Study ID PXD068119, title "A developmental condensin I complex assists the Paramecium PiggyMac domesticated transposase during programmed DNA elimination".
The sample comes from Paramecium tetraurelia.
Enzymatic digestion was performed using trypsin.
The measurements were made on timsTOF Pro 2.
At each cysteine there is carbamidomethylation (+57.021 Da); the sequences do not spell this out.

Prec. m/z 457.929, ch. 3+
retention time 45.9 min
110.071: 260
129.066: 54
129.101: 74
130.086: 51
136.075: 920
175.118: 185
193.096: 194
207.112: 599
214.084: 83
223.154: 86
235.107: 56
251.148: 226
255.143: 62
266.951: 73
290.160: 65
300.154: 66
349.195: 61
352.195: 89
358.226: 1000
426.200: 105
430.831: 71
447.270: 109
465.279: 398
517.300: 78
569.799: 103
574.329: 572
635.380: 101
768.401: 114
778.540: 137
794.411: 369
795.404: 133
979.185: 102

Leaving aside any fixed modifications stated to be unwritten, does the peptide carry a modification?
None.

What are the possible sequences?
  HITLIGYGTQIR [very strong]

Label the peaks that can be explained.
136.075 -> Imm-Y, 574.329 -> y5, 465.279 -> b4, 794.411 -> y7, 110.071 -> Imm-H, 251.148 -> b2, 175.118 -> y1, 447.270 -> b4-H2O, 635.380 -> b6, 352.195 -> b3, 223.154 -> a2, 517.300 -> y4

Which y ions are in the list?
y1, y4, y5 and y7.

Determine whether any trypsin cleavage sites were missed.
Zero missed sites.